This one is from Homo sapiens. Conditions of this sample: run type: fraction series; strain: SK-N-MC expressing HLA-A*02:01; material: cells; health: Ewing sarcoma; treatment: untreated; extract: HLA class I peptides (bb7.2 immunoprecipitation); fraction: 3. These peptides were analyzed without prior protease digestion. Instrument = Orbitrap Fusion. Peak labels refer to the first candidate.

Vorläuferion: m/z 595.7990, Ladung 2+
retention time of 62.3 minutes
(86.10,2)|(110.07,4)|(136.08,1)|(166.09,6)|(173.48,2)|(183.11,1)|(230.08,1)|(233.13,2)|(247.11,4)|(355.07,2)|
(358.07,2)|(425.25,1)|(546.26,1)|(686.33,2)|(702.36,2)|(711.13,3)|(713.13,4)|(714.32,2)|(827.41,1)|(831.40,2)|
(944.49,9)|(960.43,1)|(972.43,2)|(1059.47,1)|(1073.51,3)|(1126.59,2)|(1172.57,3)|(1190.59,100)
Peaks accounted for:
y4+ 425.25
y6+ 702.36
y7+ 831.40
y8+ 944.49
y9++ 546.26
b2+ 247.11
b8+ 960.43
b9+ 1073.51
b2-CH4SO+ 183.11
parent+ 1190.59
imm L/I 86.10
imm H 110.07
imm Y 136.08
Top hit: VM[+15.9949]LENYGHLV
Certainty: 0.99
Modifications: oxidation on M2
Mass error: +2.8 ppm
Bonds covered: 7 of 9
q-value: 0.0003
Order not fixed by the main ion series: N5-Y6, G7-H8